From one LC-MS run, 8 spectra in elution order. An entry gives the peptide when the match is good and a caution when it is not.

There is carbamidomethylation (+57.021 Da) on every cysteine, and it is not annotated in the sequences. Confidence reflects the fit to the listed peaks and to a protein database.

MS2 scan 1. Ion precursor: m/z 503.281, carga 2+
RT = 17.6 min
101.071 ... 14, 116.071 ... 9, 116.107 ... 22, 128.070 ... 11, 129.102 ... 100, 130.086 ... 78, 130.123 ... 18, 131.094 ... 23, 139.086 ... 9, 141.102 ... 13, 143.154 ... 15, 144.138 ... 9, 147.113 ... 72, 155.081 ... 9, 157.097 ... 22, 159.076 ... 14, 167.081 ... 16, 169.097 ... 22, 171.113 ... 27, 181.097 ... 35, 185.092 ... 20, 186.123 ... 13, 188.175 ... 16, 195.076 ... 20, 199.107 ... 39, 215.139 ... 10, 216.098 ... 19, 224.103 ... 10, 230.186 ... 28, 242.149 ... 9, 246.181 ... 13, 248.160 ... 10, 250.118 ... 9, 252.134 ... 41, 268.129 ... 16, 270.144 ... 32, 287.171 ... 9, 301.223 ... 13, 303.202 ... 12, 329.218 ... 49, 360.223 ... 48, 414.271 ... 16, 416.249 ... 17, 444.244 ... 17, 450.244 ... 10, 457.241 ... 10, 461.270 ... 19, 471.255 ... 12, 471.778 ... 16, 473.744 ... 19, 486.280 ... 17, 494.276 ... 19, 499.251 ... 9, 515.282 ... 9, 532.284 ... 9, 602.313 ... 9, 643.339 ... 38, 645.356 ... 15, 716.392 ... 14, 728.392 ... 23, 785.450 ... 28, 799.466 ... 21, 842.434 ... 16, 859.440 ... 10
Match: unknown

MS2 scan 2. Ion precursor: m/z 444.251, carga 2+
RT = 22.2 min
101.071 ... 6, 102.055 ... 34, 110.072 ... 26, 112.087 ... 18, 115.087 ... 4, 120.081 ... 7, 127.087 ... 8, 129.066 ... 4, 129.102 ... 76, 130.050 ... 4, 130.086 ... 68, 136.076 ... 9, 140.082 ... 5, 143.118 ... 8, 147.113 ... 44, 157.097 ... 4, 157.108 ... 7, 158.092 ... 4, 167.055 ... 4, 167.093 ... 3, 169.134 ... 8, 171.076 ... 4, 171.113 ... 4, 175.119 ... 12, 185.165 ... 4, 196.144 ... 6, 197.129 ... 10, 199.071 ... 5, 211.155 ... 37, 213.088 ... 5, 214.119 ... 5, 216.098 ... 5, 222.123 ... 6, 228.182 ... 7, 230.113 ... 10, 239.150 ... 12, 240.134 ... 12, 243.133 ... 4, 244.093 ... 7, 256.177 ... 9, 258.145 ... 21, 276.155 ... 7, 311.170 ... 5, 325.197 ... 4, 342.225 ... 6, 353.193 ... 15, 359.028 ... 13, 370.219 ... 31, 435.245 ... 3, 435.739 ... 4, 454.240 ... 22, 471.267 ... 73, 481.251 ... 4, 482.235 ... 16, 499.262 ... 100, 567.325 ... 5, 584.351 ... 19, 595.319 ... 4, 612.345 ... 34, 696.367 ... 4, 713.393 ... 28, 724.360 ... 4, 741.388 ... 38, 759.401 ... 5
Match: RVNELEK
Est. probability: 0.90
Modified residues: none | Molecular formula: C37H66N12O13 | Cleavages seen: 5 of 6 | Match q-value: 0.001 | Protein: ATPase inhibitor, mitochondrial (bma-mai-2, A0A0H5S4E0) | Protein's organism: Brugia malayi
Peak labels:
immonium E 102.055
immonium R-17 112.087
y1-18 129.102
y1-17 130.086
y1 147.113
int(VN) 214.119
int(NE-28) 216.098
a2 228.182
b2-17 239.150
int(EL) 243.133
int(NE) 244.093
b2 256.177
y2-18 258.145
y2 276.155
a3 342.225
b3-17 353.193
b3 370.219
precursor-18^2+ 435.245
precursor-17^2+ 435.739
a4 471.267
b4-18 481.251
b4-17 482.235
b4 499.262
a5 584.351
b5-17 595.319
b5 612.345
a6 713.393
b6-17 724.360
b6 741.388

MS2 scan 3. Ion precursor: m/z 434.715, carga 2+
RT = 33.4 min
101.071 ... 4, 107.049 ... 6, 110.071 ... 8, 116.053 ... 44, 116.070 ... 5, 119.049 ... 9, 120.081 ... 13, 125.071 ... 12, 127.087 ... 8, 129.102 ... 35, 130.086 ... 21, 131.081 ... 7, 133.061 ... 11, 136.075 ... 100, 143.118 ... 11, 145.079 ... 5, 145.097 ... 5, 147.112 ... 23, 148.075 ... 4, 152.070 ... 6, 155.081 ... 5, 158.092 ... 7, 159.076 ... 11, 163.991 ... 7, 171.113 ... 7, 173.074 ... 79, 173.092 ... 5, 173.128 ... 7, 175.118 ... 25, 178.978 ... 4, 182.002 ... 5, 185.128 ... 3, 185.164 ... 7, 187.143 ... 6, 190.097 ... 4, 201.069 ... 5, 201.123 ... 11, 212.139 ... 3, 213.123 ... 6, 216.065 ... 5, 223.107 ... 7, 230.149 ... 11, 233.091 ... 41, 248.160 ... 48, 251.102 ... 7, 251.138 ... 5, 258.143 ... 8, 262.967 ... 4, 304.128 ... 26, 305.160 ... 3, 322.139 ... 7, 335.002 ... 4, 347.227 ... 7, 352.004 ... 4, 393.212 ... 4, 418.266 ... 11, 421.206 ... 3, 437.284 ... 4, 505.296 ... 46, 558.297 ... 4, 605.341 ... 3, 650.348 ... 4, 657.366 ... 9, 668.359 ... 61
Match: no confident match

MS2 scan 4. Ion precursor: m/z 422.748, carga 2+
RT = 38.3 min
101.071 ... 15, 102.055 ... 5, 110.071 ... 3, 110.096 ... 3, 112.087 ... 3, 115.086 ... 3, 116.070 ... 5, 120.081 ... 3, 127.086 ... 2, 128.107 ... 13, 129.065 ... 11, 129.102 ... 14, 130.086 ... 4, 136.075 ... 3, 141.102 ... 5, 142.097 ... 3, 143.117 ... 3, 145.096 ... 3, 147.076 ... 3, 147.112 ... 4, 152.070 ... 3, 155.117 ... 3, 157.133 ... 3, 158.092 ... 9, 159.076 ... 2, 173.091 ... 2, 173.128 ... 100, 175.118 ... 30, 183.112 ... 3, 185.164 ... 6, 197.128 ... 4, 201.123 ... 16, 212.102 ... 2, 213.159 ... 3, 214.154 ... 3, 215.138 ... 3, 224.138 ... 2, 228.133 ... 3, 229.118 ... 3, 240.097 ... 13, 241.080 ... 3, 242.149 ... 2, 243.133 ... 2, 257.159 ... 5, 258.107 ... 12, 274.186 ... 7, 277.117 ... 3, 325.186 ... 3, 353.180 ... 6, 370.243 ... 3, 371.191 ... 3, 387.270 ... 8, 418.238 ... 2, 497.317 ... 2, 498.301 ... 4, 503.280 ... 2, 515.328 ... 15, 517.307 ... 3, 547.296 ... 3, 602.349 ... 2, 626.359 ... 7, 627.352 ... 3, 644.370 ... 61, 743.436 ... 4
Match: TVEQLVR
Est. probability: 0.98
Modified residues: none | Molecular formula: C36H65N11O12 | Cleavages seen: 6 of 6 | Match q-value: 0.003
Peak labels:
immonium Q 101.071
immonium E 102.055
immonium R-17 112.087
y1-17 158.092
a2 173.128
y1 175.118
b2-18 183.112
int(LV-28) 185.164
b2 201.123
int(LV) 213.159
int(QL-28) 214.154
int(VE) 229.118
int(EQ-18) 240.097
int(QL) 242.149
y2-17 257.159
int(EQ) 258.107
y2 274.186
int(EQL-18) 353.180
y3-17 370.243
int(EQL) 371.191
y3 387.270
y4-18 497.317
y4-17 498.301
y4 515.328
y5-18 626.359
y5 644.370
y6 743.436

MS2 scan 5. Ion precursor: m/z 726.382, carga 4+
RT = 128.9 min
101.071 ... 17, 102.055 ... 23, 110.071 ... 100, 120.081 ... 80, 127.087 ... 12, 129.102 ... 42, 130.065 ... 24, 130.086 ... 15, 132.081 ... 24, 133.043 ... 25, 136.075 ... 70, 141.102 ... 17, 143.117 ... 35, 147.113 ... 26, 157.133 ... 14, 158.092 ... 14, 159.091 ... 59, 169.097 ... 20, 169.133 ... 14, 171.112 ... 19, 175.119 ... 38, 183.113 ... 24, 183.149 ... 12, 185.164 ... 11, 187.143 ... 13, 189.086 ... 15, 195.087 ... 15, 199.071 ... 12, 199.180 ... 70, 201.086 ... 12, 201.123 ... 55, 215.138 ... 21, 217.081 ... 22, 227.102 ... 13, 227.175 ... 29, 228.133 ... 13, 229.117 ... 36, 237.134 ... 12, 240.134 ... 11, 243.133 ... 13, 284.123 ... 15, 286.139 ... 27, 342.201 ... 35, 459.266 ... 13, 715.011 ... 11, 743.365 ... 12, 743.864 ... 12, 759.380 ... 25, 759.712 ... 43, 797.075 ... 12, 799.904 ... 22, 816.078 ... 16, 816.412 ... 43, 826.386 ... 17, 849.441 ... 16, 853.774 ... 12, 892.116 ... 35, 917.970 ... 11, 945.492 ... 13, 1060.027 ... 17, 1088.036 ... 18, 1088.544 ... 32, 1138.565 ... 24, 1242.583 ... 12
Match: unassigned

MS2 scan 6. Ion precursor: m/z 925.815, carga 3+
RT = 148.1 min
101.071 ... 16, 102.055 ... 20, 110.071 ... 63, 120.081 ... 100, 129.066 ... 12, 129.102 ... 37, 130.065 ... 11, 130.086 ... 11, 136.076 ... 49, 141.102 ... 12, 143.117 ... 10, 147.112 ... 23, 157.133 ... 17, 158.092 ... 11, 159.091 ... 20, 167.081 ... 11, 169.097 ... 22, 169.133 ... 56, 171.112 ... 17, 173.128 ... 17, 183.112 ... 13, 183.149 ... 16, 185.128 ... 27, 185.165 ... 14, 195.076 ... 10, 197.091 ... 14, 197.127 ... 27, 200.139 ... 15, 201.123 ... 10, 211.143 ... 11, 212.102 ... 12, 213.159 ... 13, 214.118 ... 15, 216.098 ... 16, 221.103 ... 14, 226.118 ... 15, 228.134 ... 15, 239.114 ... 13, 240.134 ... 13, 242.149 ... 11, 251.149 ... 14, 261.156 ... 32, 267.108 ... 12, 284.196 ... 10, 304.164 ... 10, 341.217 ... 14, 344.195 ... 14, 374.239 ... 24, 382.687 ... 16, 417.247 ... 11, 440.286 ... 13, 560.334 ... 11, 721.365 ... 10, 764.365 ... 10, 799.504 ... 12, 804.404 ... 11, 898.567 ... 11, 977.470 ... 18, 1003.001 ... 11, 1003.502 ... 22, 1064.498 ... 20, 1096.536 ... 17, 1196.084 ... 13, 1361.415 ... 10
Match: LAVVGVFLVLGDDDNALSQECSVLNK
Est. probability: 0.90
Modified residues: only the fixed ones | Molecular formula: C121H199N31O41S | Cleavages seen: 11 of 25 | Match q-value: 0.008 | Protein: Carbonic anhydrase (Bma-cah-3, A0A0I9N4W9) | Protein's organism: Brugia malayi
Peak labels:
immonium Q 101.071
immonium E 102.055
immonium F 120.081
y1-18 129.102
y1-17 130.086
y1 147.112
a2 157.133
b2 185.128
y2 261.156
b3 284.196
int(GVF) 304.164
y3 374.239
int(GVFL) 417.247
b5 440.286
y5 560.334
b8 799.504
b9 898.567
y8 977.470
y9 1064.498

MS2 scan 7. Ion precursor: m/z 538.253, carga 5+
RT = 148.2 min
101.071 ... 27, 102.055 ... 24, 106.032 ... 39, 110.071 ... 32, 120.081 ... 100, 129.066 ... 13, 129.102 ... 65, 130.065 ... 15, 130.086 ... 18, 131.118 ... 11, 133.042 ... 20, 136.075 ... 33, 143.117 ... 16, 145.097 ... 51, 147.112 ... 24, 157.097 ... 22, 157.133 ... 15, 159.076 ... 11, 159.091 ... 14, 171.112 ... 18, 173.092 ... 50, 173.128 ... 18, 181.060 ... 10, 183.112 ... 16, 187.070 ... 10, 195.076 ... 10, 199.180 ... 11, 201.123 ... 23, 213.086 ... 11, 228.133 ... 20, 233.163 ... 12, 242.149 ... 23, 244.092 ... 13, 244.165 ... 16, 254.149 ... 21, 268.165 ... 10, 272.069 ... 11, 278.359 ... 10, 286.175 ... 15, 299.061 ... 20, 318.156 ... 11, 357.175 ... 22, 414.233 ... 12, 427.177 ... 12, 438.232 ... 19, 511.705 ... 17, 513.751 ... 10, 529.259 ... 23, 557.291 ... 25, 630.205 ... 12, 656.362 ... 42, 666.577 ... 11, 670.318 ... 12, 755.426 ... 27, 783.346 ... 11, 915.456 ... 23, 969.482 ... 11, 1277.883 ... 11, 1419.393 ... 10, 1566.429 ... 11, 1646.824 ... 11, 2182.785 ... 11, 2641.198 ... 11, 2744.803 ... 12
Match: no confident match

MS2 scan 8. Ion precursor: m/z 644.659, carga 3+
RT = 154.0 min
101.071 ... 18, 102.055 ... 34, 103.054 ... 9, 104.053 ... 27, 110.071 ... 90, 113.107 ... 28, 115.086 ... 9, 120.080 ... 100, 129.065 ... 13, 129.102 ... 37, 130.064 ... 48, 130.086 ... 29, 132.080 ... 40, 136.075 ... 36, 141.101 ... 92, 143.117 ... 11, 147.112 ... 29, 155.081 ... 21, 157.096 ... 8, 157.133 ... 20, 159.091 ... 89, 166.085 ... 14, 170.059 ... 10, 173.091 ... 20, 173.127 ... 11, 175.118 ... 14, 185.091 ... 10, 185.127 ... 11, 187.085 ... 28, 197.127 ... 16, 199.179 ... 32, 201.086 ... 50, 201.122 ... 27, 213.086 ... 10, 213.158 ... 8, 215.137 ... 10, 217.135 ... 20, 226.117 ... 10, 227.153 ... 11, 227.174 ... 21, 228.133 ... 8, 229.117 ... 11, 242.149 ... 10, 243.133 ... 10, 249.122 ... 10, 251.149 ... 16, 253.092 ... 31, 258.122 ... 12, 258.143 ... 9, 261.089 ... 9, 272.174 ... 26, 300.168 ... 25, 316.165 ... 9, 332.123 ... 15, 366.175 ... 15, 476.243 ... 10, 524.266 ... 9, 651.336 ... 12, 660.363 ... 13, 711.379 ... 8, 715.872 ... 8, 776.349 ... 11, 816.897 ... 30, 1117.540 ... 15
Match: LWAEMLALDIHDTFEK
Est. probability: 0.75
Peak labels:
immonium E 102.055
immonium M 104.053
immonium H 110.071
immonium F 120.080
y1-18 129.102
y1-17 130.086
y1 147.112
immonium W 159.091
y2-18 258.143
a2 272.174
b2 300.168
int(MLA) 316.165
int(AEM) 332.123
int(DIH) 366.175
y4 524.266
y11^2+ 651.336
y6 776.349
y14^2+ 816.897
y9 1117.540

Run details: The sample analysed here came from Brugia malayi. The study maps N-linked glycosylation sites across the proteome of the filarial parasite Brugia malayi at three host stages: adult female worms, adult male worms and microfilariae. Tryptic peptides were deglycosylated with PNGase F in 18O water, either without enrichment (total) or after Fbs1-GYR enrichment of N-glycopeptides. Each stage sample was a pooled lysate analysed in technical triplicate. Peptides were produced with trypsin as the protease. MS/MS on Q Exactive, fragmentation by HCD.